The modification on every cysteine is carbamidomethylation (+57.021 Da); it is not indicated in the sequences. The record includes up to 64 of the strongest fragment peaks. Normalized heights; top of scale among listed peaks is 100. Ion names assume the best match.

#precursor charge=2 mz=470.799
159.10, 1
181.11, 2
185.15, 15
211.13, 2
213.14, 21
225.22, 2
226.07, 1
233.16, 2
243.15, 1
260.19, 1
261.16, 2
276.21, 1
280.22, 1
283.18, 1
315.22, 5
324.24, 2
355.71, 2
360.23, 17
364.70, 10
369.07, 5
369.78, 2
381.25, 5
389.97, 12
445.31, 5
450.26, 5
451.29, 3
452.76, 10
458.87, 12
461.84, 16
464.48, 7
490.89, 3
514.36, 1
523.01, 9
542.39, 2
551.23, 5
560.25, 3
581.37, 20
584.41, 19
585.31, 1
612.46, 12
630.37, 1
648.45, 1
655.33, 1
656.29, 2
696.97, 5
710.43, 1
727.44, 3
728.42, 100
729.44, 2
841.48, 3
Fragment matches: 181.11 (y1), 185.15 (a2), 213.14 (b2), 280.22 (y2), 355.71 (y6-18^2), 360.23 (b3), 364.70 (y6^2), 381.25 (y3), 445.31 (a4), 450.26 (y4-18), 461.84 (parent-18^2), 560.25 (b5), 581.37 (y5), 728.42 (y6), 729.44 (y6 iso1), 841.48 (y7)
Call: VLFLSTVR[Label:13C(6)]
Estimated confidence: 0.99
Modified residues: a heavy SILAC label on R8
Molecular formula: C38[13C]6H75N11O11
Cleavages seen: 6 of 7
Organism: Homo sapiens
Neutral mass: 939.583 Da
Stretches of unproven order: L4-S5

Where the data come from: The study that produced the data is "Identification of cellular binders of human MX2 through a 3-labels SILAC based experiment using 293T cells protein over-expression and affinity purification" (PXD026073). Biological source: Homo sapiens. SILAC-labelled 293T cells transfected with tagged constructs; streptavidin affinity purification; pooled samples on SDS-PAGE, in-gel trypsin digestion; nanoLC C18 reversed phase, Orbitrap Velos Pro, data-dependent Top20 CID. Sample conditions: strain: 293T; material: cell lysate; extract: streptavidin affinity purification. The proteins underwent trypsin digestion. Measurements were performed with LTQ Orbitrap Velos as the instrument. Fragment m/z values are accurate only to about 0.5.